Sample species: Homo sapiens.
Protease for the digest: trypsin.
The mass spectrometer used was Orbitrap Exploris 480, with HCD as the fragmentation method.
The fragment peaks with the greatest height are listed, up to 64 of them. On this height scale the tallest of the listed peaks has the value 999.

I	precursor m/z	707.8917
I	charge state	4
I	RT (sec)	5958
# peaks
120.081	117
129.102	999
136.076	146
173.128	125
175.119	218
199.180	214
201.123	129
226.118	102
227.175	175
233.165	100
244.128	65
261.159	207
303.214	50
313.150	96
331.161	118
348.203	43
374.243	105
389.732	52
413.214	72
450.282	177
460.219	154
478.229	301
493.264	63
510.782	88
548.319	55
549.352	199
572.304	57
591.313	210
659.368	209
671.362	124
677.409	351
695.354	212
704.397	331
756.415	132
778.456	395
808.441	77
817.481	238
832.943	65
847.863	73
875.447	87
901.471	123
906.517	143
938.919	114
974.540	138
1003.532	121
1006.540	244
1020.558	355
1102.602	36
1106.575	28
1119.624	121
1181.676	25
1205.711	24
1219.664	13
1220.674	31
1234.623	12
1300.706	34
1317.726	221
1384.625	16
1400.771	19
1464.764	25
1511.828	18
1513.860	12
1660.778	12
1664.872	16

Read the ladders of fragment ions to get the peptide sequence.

Given a precursor m/z of 707.8917 and a charge of 4+, the neutral mass equals 2827.538 Da.

y series, C-terminal residue first, counted from water plus a proton (19.018):
y1 175.119: +156.101 = R
y2 303.214: +128.095 = K
y3 450.282: +147.068 = F
y4 549.352: +99.070 = V
y5 677.409: +128.057 = Q
y6 778.456: +101.047 = T
y7 906.517: +128.061 = Q
y8 1020.558: +114.041 = N
y9 1119.624: +99.066 = V
y10 1220.674: +101.050 = T
y11 1317.726: +97.052 = P
y12 1464.764: +147.038 = M(+15.99)
y14 1664.872: +200.108 = perhaps L/I + S, or T + V (order unknown)
Subtract the last y ion from the whole peptide (MH+): 1163.67 = an unresolved gap

Beginning at a proton (1.007), read the b ions from the N-terminus:
b(n) 331.161: +330.154 = an unresolved gap
b(n) 478.229: +147.068 = F
b(n) 591.313: +113.084 = L/I
b(n) 704.397: +113.084 = L/I
b(n) 817.481: +113.084 = L/I
b(n) 1511.828: +694.347 = an unresolved gap

Across the two ladders, b 817.481 to the complement of y 1664.872: 347.20 = an unresolved gap

Putting the steps together: <gap 330.154>FLLL<gap 347.20><gap 200.108>M(+15.99)PTVNQTQVFKR. This is not a full sequence. L is written for L/I.

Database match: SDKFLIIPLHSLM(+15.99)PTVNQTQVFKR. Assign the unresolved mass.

The gap of 330.154 is SDK, calculated 330.154.
The gap of 347.20 is PLH, calculated 347.196.
The gap of 200.108 is SL, calculated 200.116.
Total: 2827.542 Da calculated, 2827.538 Da from the precursor.

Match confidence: near certain
Annotation:
778.46	y6
1020.56	y8
677.41	y5
704.40	b6
478.23	b4
1006.54	y17(2+)
817.48	b7
1317.73	y11
175.12	y1
199.18	int LI-28
695.35	int PLHSLM(+15.99)
591.31	b5
659.37	y11(2+)
261.16	int FL
549.35	y4
450.28	y3
227.18	int LI
460.22	b4-18
906.52	y7
974.54	y17-64(2+)
756.42	b13(2+)
201.12	int SL
173.13	int SL-28
671.36	y17(3+)
901.47	y15(2+)
1119.62	y9
1003.53	y8-17
331.16	b3
120.08	F immonium
374.24	int FLI
233.17	int FL-28
313.15	b3-18
510.78	y8(2+)
832.94	y14(2+)
244.13	int DK
548.32	int PLHSL
389.73	y6(2+)
303.21	y2
348.20	int PLH
1102.60	y9-17
1300.71	y11-17
1220.67	y10
1464.76	y12
1400.77	y12-64
1511.83	b13
1664.87	y14